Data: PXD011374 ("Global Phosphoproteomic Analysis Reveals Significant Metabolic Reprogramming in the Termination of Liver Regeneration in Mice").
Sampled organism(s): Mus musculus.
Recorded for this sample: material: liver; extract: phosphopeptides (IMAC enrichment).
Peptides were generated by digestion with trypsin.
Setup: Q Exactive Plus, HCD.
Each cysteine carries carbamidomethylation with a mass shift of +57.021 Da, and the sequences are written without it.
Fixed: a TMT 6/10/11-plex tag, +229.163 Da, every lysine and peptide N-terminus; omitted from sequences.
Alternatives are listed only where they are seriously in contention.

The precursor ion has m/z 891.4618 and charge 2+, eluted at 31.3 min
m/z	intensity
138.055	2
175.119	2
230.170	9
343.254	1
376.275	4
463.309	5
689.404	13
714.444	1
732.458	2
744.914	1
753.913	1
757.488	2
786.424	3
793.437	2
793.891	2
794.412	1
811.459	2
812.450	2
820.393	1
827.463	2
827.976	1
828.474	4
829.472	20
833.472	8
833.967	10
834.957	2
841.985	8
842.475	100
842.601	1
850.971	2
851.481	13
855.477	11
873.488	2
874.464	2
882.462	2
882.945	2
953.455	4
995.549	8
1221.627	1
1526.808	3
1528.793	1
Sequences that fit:
  ISQRDPS[+79.9663]PESK [99%]
PTMs: phosphorylation on S7
Formula: C67[13C]8H127N18[15N]2O27P
Theoretical neutral mass: 1780.9126 Da
Precursor error: -2.0 ppm
Cleavages seen: 6 of 10
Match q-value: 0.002
Measured neutral mass: 1780.909 Da
Matched peaks: {"230.17": "intact tag", "343.25": "b1+", "376.28": "y1+", "463.31": "y2+", "689.40": "y4+", "714.44": "b4+", "811.46": "b5-H2O+", "812.45": "b5-NH3+", "829.47": "b5+", "842.48": "parent-H3PO4++", "855.48": "y6-H3PO4+", "882.46": "parent-H2O++", "882.95": "parent-NH3++", "953.46": "y6+", "995.55": "b7-H3PO4+"}